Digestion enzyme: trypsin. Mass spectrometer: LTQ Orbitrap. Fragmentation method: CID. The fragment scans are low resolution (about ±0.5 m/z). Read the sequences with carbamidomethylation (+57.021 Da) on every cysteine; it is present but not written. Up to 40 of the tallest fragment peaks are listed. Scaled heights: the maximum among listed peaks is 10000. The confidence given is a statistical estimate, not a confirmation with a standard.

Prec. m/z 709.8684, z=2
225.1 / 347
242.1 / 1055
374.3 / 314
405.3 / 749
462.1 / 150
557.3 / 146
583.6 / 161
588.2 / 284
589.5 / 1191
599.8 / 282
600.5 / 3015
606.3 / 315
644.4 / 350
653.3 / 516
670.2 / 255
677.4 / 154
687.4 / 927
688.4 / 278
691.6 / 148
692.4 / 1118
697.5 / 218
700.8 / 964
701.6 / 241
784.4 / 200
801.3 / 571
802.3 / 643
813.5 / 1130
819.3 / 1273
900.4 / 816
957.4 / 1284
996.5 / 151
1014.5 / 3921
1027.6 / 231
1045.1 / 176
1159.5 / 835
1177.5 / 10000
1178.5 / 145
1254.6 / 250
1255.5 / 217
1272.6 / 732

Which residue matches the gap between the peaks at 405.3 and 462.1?
The step is 56.8; glycine (G) has residue mass 57.0 and matches it.

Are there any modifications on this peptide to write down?
No reportable modification.

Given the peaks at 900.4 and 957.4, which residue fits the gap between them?
Here the gap is 57.0, a match for glycine (G) with its residue mass of 57.0.

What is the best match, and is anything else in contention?
IQYGGSVNPENIK - 99%

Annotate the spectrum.
225.1 b2-NH3+, 242.1 b2+, 374.3 y3+, 405.3 b3+, 462.1 b4+, 588.2 b6-H2O+, 589.5 y11++, 600.5 y5+, 606.3 b6+, 644.4 y12-H2O++, 653.3 y12++, 687.4 b7-H2O+, 700.8 precursor-H2O++, 801.3 b8-H2O+, 802.3 b8-NH3+, 813.5 y7+, 819.3 b8+, 900.4 y8+, 957.4 y9+, 996.5 y10-H2O+, 1014.5 y10+, 1027.6 b10-H2O+, 1159.5 b11+, 1177.5 y11+, 1178.5 y11+ isotope, 1254.6 b12-H2O+, 1272.6 b12+